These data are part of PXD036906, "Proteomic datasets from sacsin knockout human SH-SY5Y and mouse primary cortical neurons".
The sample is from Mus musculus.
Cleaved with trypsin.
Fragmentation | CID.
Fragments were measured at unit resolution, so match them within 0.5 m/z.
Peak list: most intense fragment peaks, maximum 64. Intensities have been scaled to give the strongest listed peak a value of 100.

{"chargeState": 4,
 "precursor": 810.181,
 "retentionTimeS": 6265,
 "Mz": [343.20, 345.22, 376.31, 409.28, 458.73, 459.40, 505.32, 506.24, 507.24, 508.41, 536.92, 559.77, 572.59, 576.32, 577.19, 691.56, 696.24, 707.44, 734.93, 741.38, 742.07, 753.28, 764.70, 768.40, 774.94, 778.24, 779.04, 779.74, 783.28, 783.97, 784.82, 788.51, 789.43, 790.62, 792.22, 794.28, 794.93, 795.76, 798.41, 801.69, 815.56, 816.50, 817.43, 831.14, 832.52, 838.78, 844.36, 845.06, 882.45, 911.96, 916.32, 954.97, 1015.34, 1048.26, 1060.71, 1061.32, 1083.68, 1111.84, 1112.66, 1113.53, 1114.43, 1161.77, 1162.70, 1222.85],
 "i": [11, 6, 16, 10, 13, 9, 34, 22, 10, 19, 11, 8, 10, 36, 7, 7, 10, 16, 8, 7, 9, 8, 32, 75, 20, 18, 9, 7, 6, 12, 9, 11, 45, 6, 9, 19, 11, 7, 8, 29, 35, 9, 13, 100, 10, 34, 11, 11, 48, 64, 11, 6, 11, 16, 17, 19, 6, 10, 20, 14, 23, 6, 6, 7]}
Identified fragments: 376.31 y1+, 505.32 y2+, 559.77 y8++, 576.32 y3+, 577.19 y3+ 13C, 707.44 y4+, 774.94 y17+++, 789.43 y12++, 794.28 y5+, 817.43 b5+, 831.14 b11++, 1048.26 y14++, 1060.71 b15++, 1083.68 y15++, 1161.77 y17++, 1222.85 b18++
Proposed peptide: (+229.16)-ALFQQVVGAC(+57.02)K(+229.16)PC(+57.02)SDPNLSMAEK(+229.16) 0.99
Mods: a TMT 6/10/11-plex tag on the N-terminus, carbamidomethylation on C10, a TMT 6/10/11-plex tag on K11, carbamidomethylation on C13 and a TMT 6/10/11-plex tag on K23
Share of listed intensity explained: 33%
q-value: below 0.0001
Residues the ladder does not order: A1-Q5, V7-G8, C10-K11, P12-D15, P16-L18